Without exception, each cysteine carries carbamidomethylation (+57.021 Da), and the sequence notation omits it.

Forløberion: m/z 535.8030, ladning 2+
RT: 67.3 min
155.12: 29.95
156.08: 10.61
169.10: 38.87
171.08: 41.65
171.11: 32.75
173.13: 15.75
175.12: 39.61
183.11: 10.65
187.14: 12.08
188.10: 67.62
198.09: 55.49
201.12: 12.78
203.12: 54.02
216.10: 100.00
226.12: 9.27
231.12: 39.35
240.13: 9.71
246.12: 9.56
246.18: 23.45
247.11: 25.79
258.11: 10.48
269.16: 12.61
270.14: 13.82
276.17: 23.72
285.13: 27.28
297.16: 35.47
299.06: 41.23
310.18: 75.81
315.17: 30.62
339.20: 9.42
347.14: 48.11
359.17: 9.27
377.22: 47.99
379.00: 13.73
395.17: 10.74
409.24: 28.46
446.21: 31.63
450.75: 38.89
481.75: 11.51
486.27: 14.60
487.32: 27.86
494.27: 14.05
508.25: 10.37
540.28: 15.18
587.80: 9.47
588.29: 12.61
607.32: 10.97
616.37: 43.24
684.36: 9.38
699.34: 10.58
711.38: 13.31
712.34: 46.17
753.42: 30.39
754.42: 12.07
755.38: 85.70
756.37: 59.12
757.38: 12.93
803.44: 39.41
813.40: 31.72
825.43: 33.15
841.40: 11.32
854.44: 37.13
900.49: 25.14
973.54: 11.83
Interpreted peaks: 246.18 y2, 487.32 y5, 616.37 y6, 753.42 y7, 377.22 y7++, 900.49 y8, 450.75 y8++, 486.27 y9++, 171.11 b2, 712.34 b7, 825.43 b8, 258.11 int(EGA), 395.17 int(HEGA)
Likeliest peptide: VAFHEGALVK
Match confidence: almost certain, 99%
Mods: none; Chemical formula: C50H79N13O13; Error: -0.5 ppm; Bond coverage: 7 of 9; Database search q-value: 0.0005; Protein's organism: Pseudomonas aeruginosa; Precursor neutral mass: 1069.591 Da; Stretches of unproven order: G6-A7, V9-K10
Looks chimeric with: NTVSQMVYK, charge 2, m/z 535.27; its peaks: 216.10 b2, 310.18 y2, 315.17 b3, 409.24 y3, 540.28 y4, 755.38 y6, 854.44 y7

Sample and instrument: Taxonomy: Pseudomonas aeruginosa PAO1. Cell pellets lysed in HEPES/SDS, benzonase, DTT/iodoacetamide, magnetic bead (SP3-like) clean-up, trypsin digestion; C18 nanoLC 240-min gradient on Q Exactive, DDA top10 and DIA 24 m/z windows. Sample conditions: material: cells; medium: M9 minimal medium; time: 16 h (mid-log phase). Enzyme used for proteolysis: trypsin. Acquired on Q Exactive.